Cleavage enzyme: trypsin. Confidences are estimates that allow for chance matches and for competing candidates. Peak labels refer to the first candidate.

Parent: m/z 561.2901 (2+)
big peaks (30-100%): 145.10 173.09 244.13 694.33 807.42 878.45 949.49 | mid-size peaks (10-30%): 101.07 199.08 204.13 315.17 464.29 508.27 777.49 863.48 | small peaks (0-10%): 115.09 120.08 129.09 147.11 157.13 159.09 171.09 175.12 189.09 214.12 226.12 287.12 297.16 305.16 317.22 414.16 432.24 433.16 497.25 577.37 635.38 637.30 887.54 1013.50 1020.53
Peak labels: 120.08 (Imm-F) | 145.10 (a2) | 173.09 (b2) | 214.12 (AAA internal) | 226.12 (b3-H2O) | 244.13 (b3) | 297.16 (b4-H2O) | 305.16 (y2-NH3) | 315.17 (b4) | 508.27 (y3) | 694.33 (y5) | 807.42 (y6) | 878.45 (y7) | 949.49 (y8) | 1020.53 (y9)
Top candidate: TAAAIGEWFR
P(correct): 99%
Alternatives: n/a
Modifications: none
Chemical formula: C52H76N14O14
Explained intensity: 73%
Bond coverage: 6 of 9
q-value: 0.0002
Neutral mass: 1120.566 Da
Residues whose order the peaks leave open: G6-E7, W8-R10